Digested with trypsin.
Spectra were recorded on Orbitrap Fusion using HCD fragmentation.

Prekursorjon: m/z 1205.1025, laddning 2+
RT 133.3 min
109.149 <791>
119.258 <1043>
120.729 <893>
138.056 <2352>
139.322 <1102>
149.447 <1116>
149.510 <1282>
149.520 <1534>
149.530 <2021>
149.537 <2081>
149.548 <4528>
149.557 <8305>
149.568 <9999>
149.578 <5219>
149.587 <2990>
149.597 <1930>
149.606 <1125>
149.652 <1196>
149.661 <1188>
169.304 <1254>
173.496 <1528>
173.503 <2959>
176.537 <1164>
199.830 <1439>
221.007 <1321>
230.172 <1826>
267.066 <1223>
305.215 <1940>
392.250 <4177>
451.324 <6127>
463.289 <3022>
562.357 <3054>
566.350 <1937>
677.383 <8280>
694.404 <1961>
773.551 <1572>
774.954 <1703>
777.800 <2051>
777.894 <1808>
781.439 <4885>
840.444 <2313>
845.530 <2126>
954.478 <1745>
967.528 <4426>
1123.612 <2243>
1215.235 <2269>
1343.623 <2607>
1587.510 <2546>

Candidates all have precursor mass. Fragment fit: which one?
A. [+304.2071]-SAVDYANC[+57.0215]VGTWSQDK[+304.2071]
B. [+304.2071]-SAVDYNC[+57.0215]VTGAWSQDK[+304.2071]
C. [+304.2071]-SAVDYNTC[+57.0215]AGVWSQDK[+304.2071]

C
Matched b and y ions per candidate: 10 for A, 11 for B and 13 for C.

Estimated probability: 99%
Peaks accounted for:
tag ion 305.215
b_1 392.250
y_1 451.324
b_2 463.289
b_3 562.357
y_2 566.350
b_4 677.383
y_3 694.404
y_4 781.439
b_5 840.444
b_6 954.478
y_5 967.528
y_7 1123.612
b_10 1343.623